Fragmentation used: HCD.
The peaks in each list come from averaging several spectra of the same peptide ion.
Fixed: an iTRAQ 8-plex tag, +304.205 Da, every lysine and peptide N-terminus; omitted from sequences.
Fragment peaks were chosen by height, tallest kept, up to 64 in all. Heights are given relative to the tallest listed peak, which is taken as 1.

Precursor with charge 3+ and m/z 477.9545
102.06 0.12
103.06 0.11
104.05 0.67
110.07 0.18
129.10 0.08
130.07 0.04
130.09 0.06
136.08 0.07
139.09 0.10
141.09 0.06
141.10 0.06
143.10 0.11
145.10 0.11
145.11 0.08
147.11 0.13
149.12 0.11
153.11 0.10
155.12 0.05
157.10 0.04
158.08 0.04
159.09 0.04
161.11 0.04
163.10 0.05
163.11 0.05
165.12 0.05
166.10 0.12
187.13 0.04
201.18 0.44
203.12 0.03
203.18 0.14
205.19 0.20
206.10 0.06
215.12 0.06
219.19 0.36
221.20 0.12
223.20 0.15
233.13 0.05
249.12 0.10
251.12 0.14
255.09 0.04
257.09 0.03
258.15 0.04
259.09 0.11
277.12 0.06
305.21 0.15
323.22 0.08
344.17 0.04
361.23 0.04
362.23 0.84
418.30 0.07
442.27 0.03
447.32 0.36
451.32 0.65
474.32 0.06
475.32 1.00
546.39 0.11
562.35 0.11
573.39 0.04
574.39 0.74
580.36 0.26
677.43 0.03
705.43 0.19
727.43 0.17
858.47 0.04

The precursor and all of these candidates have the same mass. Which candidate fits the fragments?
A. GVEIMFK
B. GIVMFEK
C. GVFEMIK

B.

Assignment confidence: 99%
Labelled peaks: 451.32 is y1, 580.36 is y2, 727.43 is y3, 858.47 is y4, 362.23 is b1, 475.32 is b2, 574.39 is b3, 705.43 is b4, 562.35 is y2-H2O, 447.32 is a2, 546.39 is a3, 677.43 is a4, 249.12 is int. FE-CO, 277.12 is int. FE, 102.06 is imm(E), 104.05 is imm(M), 305.21 is cleaved tag